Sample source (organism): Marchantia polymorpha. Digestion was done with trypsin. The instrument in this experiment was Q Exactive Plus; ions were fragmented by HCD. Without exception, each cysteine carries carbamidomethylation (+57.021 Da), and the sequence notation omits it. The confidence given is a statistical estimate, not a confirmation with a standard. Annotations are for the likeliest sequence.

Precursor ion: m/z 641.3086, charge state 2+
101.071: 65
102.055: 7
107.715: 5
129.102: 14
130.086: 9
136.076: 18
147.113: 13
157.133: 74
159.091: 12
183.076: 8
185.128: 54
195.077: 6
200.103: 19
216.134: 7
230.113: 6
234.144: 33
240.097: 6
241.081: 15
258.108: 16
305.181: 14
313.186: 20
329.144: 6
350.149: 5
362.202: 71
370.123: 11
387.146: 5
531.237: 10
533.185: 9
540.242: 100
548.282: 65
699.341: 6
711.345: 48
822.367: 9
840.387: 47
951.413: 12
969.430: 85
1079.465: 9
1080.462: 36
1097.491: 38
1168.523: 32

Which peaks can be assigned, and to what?
y9-H2O++	540.242
y8	969.430
a2	157.133
y4	362.202
y5	548.282
imm Q	101.071
b2	185.128
y6	711.345
y7	840.387
y9	1097.491
y9-NH3	1080.462
y2	234.144
y10	1168.523
b3	313.186
int(AQ)	200.103
imm Y	136.076
int(QE)	258.108
y3	305.181
y1-H2O	129.102
y1	147.113
y8-H2O	951.413
imm W	159.091
y1-NH3	130.086
imm E	102.055
y2-H2O	216.134
int(QE-H2O)	240.097
int(AQE)	329.144
int(QE-CO)	230.113
int(YW)	350.149

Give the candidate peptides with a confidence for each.
LAQEEYWGASK
Match probability: 0.99

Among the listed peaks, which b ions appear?
b2 and b3.

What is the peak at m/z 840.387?
Peak at m/z 840.387, assigned y7: the last 7 residues (EYWGASK), charge 1+.

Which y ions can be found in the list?
y1, y2, y3, y4, y5, y6, y7, y8, y9 and y10.

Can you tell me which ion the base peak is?
m/z 540.242 is due to y9-H2O++, that is, the last 9 residues (QEEYWGASK), charge 2+ after loss of water.